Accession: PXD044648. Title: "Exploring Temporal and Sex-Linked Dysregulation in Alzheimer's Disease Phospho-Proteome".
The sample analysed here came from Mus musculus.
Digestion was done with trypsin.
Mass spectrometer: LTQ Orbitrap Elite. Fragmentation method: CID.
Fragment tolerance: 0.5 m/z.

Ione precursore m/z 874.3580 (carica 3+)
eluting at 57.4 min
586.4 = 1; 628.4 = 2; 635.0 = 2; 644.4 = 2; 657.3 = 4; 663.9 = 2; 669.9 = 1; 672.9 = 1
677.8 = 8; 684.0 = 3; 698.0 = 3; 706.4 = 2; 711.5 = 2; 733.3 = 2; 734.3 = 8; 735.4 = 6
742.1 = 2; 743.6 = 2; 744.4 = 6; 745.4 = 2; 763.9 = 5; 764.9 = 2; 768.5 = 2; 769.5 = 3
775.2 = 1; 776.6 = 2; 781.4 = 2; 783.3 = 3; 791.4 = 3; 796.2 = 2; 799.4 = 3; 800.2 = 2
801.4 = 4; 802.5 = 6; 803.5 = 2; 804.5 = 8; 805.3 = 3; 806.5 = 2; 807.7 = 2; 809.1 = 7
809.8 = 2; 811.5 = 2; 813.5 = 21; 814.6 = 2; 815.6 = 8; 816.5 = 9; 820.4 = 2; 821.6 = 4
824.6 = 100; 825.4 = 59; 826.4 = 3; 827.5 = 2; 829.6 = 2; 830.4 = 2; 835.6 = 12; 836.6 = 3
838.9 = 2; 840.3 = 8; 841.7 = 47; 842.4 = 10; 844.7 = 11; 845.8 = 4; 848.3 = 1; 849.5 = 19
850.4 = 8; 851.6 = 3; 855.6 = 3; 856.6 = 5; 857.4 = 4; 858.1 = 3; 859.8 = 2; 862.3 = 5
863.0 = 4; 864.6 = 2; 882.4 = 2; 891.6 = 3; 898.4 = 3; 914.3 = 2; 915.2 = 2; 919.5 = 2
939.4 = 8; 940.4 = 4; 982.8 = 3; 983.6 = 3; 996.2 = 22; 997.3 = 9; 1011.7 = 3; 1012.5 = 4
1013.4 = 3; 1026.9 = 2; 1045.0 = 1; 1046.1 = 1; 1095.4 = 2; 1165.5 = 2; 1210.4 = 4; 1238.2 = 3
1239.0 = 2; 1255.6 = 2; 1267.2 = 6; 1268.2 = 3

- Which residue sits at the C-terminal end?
  That is lysine (K).

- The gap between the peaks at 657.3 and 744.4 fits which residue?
  Delta = 87.1; match: serine (S) (residue mass 87.0).

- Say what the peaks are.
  {"840.3": "y6", "996.2": "y8 +GV", "1210.4": "y10 +DV", "657.3": "b6", "744.4": "b7 +S", "677.8": "b13²⁺", "898.4": "y8-H3PO4", "824.6": "b8-NH3", "804.5": "b16-H2O²⁺", "813.5": "b16²⁺ or a8", "745.4": "b7 13C", "825.4": "b8-NH3 13C", "997.3": "y8 13C"}

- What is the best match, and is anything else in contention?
  KEEQAASPVAEDVGDVGVS[+79.9663]S[+79.9663]DDEK - very strong

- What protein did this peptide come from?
  Phosphatidate phosphatase LPIN2 (Lpin2, Q99PI5), residues 168 to 191.

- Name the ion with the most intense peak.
  The peak at m/z 824.6 is b8-NH3: the first 8 residues (KEEQAASP), charge 1+ after loss of ammonia.

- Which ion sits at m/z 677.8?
  mz=677.8; ion=b13²⁺; description=the first 13 residues (KEEQAASPVAEDV), charge 2+